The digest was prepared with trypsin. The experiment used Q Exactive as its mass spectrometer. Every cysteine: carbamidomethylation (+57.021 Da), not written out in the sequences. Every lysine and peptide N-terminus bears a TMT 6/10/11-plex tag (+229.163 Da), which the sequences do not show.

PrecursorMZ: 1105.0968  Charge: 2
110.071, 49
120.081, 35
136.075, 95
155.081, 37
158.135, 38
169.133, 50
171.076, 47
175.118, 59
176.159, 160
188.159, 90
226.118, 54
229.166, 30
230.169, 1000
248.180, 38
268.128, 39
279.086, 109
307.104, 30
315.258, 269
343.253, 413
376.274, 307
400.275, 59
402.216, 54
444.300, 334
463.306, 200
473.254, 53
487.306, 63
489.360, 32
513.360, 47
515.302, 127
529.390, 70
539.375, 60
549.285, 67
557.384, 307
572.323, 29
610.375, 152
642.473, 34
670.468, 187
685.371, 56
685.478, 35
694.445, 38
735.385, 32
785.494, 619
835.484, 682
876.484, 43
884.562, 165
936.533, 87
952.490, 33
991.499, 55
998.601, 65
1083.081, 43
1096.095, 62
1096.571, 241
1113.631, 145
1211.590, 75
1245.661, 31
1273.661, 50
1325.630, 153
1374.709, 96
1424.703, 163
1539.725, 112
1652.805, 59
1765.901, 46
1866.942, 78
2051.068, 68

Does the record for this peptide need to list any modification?
Modifications to report: none.

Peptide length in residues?
A total of 15 residues.

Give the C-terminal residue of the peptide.
Lysine, symbol K.

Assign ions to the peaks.
- y1 +K, 376.274
- y2 +S, 463.306
- y3 +F, 610.375
- y5 +PQ, 835.484
- y6 +T, 936.533
- y7 +C, 1096.571
- y8 +D, 1211.590
- y9 +N, 1325.630
- y10 +V, 1424.703
- y11 +D, 1539.725
- y12 +L, 1652.805
- y13 +L, 1765.901
- y14 +T, 1866.942
- b1 +I, 343.253
- b2 +T, 444.300
- b3 +L, 557.384
- b4 +L, 670.468
- b5 +D, 785.494
- b6 +V, 884.562
- b7 +N, 998.601
- b8 +D, 1113.631
- b9 +C, 1273.661
- b10 +T, 1374.709
- b3-18, 539.375
- a1, 315.258
- a3, 529.390
- a4, 642.473
- a9, 1245.661
- prec-18(2+), 1096.095
- PQ internal, 226.118
- imm(F), 120.081
- cleaved tag, 230.169

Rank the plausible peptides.
#1 ITLLDVNDCTPQFSK, confident

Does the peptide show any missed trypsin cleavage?
It has none.